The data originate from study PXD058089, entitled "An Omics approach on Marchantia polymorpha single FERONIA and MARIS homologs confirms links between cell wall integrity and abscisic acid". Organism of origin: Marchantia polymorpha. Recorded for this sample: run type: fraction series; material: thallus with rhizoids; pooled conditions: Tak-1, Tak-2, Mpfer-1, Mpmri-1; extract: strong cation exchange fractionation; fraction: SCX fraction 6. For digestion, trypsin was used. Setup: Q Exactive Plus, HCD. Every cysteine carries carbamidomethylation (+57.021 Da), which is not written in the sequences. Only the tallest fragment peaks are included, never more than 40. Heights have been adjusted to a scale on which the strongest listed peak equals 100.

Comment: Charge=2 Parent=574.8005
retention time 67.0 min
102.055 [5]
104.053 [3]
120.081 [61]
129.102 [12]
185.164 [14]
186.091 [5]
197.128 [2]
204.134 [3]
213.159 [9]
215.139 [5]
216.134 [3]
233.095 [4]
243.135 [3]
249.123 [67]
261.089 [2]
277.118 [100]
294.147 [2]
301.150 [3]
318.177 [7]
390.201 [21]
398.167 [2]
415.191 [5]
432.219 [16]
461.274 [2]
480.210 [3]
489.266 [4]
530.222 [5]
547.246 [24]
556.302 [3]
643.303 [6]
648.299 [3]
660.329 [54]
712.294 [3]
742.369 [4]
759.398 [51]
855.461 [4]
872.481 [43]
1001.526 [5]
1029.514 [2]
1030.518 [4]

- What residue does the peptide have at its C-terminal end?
  Lysine, written K.

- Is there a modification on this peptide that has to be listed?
  No reportable modification.

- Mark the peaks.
  204.134 (y2), 318.177 (y3), 432.219 (y4), 547.246 (y5), 660.329 (y6), 759.398 (y7), 872.481 (y8), 1001.526 (y9), 277.118 (b2), 390.201 (b3), 489.266 (b4), 129.102 (y1-H2O), 301.150 (y3-NH3), 415.191 (y4-NH3), 530.222 (y5-NH3), 643.303 (y6-NH3), 742.369 (y7-NH3), 855.461 (y8-NH3), 249.123 (a2), 461.274 (a4), 185.164 (internal IV-CO), 213.159 (internal IV), 215.139 (internal EI-CO), 243.135 (internal EI), 102.055 (E immonium), 120.081 (F immonium)

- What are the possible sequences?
  FEIVLDNNGK, 99%